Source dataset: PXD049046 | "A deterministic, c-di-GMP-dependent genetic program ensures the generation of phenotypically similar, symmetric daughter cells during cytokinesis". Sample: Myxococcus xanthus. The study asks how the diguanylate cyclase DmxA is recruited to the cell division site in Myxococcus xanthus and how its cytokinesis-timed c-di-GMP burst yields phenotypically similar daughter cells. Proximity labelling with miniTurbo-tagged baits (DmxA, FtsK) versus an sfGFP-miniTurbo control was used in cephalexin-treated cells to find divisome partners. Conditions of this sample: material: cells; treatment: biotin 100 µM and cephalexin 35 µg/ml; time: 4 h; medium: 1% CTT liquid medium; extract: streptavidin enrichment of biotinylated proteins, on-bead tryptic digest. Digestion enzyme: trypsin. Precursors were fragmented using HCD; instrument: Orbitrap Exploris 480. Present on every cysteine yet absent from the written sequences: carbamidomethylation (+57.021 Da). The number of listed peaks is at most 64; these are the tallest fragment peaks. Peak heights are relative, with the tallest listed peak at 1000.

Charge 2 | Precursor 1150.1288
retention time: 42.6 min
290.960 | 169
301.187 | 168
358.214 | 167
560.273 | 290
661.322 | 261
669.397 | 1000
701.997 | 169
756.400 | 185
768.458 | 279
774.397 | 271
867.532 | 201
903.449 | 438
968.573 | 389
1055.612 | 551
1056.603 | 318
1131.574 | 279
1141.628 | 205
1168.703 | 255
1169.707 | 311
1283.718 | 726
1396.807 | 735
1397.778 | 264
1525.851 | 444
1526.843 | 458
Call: PIFSDTLELDLSTVVPSLAGPK - 50%; PLFSDTLELDLSTVVPSLAGPK - 50%
Assigned peaks for the first candidate: y7 (669.397), y14 (1396.807), y13 (1283.718), y11 (1055.612), y15 iso1 (1526.843), y15 (1525.851), b8 (903.449), y10 (968.573), y12 iso1 (1169.707), b5 (560.273), y8 (768.458), b10 (1131.574), b7 (774.397), b6 (661.322), y12 (1168.703), precursor-NH3++ (1141.628), y9 (867.532), b7-H2O (756.400), y3 (301.187), b3 (358.214)